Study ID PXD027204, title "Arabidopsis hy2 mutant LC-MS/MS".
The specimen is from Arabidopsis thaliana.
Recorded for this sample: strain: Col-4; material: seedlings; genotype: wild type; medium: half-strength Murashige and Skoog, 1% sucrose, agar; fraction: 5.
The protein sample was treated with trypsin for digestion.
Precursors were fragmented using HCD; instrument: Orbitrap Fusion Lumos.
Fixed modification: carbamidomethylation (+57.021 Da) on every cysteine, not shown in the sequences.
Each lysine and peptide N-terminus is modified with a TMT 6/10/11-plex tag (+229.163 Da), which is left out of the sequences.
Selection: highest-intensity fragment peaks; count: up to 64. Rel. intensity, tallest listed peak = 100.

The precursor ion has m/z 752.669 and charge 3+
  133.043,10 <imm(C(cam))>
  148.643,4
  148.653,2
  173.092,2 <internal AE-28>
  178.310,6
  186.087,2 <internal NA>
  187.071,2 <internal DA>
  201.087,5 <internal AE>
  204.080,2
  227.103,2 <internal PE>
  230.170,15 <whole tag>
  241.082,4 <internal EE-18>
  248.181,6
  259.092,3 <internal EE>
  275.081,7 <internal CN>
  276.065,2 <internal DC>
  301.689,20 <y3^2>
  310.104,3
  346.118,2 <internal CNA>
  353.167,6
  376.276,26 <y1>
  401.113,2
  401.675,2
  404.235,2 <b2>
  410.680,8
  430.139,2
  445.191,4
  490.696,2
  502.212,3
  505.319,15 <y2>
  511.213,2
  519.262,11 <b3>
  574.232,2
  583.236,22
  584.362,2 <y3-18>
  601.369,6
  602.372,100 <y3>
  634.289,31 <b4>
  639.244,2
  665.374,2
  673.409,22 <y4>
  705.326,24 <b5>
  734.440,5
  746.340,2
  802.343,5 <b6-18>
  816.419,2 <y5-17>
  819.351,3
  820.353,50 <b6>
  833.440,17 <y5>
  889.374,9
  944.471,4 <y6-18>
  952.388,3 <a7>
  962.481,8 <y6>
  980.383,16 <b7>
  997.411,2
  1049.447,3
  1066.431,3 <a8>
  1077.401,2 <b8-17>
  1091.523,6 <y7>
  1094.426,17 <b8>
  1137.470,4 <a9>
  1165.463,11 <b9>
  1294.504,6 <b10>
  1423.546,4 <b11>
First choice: SSDDADCNAEECAPEK
Estimated confidence: 99%
Other contenders: none
Mods: only the fixed ones
Explained intensity: 80%
Termini: one end was not made by the enzyme
Order not fixed by the main ion series: S1-S2